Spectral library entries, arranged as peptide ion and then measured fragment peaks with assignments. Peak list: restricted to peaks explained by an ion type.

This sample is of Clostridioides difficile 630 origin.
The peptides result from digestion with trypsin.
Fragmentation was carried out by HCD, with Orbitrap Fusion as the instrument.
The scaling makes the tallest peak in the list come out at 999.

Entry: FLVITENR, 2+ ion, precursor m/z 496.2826
- 158.0920 35 "y1-NH3"
- 175.1189 135 "y1"
- 185.1646 161 "internal-LV-CO"
- 203.1019 23 "internal-TE-CO"
- 213.1605 65 "internal-LV"
- 231.0973 36 "internal-TE"
- 233.1647 913 "a2"
- 261.1597 565 "b2"
- 272.1359 84 "y2-NH3"
- 289.1624 261 "y2"
- 357.1982 29 "y6-H2O(2+)"
- 360.2282 39 "b3"
- 400.1977 27 "y3-H2O"
- 418.2046 85 "y3"
- 502.2263 77 "y4-NH3"
- 519.2524 468 "y4"
- 614.3244 32 "y5-H2O"
- 615.3113 43 "y5-NH3"
- 632.3370 736 "y5"
- 714.3840 52 "y6-NH3"
- 731.4052 999 "y6"
- 844.4866 77 "y7"
Confidence: 0.99

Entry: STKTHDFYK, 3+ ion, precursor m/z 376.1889
- 147.1127 999 "y1"
- 161.0922 286 "a2"
- 189.0872 168 "b2"
- 292.1660 183 "y2-H2O"
- 310.1772 584 "y2"
- 335.6619 253 "b6(2+)"
- 354.1416 648 "internal-THD"
- 355.1698 197 "y5(2+)"
- 400.1620 349 "internal-HDF"
- 457.2468 272 "y3"
- 482.2374 283 "internal-KTHD"
- 501.2096 298 "internal-THDF"
- 572.2724 417 "y4"
- 709.3379 241 "y5"
- 810.3729 338 "y6"
Confidence: 0.99

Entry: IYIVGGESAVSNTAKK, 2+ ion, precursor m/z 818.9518
- 185.1649 115 "internal-IV-CO"
- 200.1389 28 "internal-AK"
- 213.1599 44 "internal-IV"
- 244.0922 31 "internal-GGE"
- 249.1598 541 "a2"
- 275.2081 33 "y2"
- 277.1545 999 "b2"
- 390.2388 274 "b3"
- 433.2420 40 "internal-YIVG"
- 447.2907 44 "y4"
- 561.3340 38 "y5"
- 574.7983 33 "y12(2+)"
- 624.3274 44 "y13(2+)"
- 624.8305 45 "y13(2+) iso1"
- 630.3540 25 "y6-H2O"
- 648.3681 161 "y6"
- 747.4417 86 "y7"
- 905.4998 142 "y9"
- 1034.5311 28 "y10"
- 1091.5601 89 "y11"
- 1131.5504 54 "y12-NH3"
- 1148.5933 522 "y12"
- 1229.6268 26 "y13-H2O"
- 1230.6404 37 "y13-NH3"
- 1247.6603 288 "y13"
Confidence: 0.99